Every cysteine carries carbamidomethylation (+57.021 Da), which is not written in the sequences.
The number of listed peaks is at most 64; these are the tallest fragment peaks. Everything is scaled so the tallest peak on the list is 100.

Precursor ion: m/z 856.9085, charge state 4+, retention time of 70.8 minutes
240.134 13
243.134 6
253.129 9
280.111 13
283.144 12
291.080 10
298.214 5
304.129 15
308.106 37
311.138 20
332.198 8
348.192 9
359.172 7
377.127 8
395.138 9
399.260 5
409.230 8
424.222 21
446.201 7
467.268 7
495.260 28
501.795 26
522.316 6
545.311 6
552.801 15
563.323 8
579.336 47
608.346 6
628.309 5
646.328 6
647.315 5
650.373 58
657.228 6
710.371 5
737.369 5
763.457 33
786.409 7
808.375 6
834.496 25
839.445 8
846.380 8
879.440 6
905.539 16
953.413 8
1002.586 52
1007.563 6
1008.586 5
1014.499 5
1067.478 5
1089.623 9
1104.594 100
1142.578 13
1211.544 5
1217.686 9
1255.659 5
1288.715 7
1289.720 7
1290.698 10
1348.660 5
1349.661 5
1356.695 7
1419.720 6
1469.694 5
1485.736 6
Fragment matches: 240.134 -> internal PAA, 243.134 -> internal LE, 253.129 -> y2, 280.111 -> a2, 308.106 -> b2, 377.127 -> b3-H2O, 395.138 -> b3, 409.230 -> y3, 501.795 -> y10²⁺, 522.316 -> y4, 545.311 -> y11²⁺, 579.336 -> y5, 650.373 -> y6, 657.228 -> b5, 710.371 -> y14²⁺, 763.457 -> y7, 834.496 -> y8, 905.539 -> y9, 953.413 -> b16²⁺, 1002.586 -> y10, 1067.478 -> b18²⁺, 1089.623 -> y11, 1290.698 -> y13, 1419.720 -> y14
Candidate: FCSFDGANENVWHVLEVESNSPAALAGLRPH picked at isotope +1
Probability correct: 85%
PTMs: only the fixed ones; Formula: C151H223N43O47S; Calculated monoisotopic mass: 3422.6102 Da; Share of listed intensity explained: 50%; Bond coverage: 16 of 30
Probably co-isolated: FYLALPPTVYEAVTK, 2+, precursor 856.47. Ions: 311.138 -> b2, 424.222 -> b3, 495.260 -> b4, 608.346 -> b5, 1104.594 -> y10, 1217.686 -> y11, 1288.715 -> y12

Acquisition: The sample material stems from Homo sapiens. Experimental condition: strain: HCA2-hTert; material: primary fibroblasts; genotype: ATG5 knockout; treatment: heavy SILAC labeling (13C6 Arg, 13C6 Lys); time: 4 days of labeling; medium: SILAC MEM with 15% dialyzed FBS; setting: confluent quiescent culture; fraction: 6. Spectra were acquired by HCD fragmentation.